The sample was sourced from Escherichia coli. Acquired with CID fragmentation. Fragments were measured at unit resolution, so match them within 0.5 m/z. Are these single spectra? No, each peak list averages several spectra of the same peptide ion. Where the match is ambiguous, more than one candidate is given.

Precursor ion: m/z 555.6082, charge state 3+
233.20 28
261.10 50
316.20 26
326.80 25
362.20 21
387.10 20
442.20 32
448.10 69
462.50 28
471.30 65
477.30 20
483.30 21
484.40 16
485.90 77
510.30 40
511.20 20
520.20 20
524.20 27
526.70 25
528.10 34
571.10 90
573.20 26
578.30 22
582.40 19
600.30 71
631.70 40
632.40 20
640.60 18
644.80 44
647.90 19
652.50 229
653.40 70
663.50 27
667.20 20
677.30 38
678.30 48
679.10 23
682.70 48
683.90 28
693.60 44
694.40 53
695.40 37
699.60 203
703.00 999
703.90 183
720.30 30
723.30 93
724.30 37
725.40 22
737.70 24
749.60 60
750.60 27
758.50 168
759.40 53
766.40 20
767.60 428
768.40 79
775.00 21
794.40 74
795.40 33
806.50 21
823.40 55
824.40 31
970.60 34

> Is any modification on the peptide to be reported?
No, none to report.

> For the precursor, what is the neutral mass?
1663.803 Da, calculated as (m/z − 1.00728) × 3.

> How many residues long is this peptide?
15 amino acid residues.

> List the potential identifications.
METYAVFGNPIAHSK
Probability correct: 99%

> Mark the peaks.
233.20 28 a_2
261.10 50 b_2
316.20 26 unknown
326.80 25 unknown
362.20 21 b_3
387.10 20 unknown
442.20 32 y_4
448.10 69 unknown
462.50 28 unknown
471.30 65 unknown
477.30 20 unknown
483.30 21 unknown
484.40 16 unknown
485.90 77 y_9^2
510.30 40 unknown
511.20 20 unknown
520.20 20 unknown
524.20 27 unknown
526.70 25 unknown
528.10 34 unknown
571.10 90 y_11^2
573.20 26 unknown
578.30 22 unknown
582.40 19 unknown
600.30 71 unknown
631.70 40 unknown
632.40 20 unknown
640.60 18 unknown
644.80 44 unknown
647.90 19 unknown
652.50 229 y_6 or y_12^2
653.40 70 unknown
663.50 27 unknown
667.20 20 unknown
677.30 38 b_6-H2O
678.30 48 unknown
679.10 23 unknown
682.70 48 unknown
683.90 28 unknown
693.60 44 unknown
694.40 53 unknown
695.40 37 unknown
699.60 203 unknown
703.00 999 y_13^2
703.90 183 unknown
720.30 30 unknown
723.30 93 unknown
724.30 37 unknown
725.40 22 unknown
737.70 24 unknown
749.60 60 unknown
750.60 27 unknown
758.50 168 y_14-H2O^2
759.40 53 unknown
766.40 20 y_7
767.60 428 y_14^2
768.40 79 unknown
775.00 21 unknown
794.40 74 unknown
795.40 33 unknown
806.50 21 unknown
823.40 55 y_8
824.40 31 unknown
970.60 34 y_9

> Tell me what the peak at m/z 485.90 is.
The ion y_9^2 accounts for m/z 485.90: the last 9 residues (FGNPIAHSK), charge 2+.

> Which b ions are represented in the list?
b2 and b3.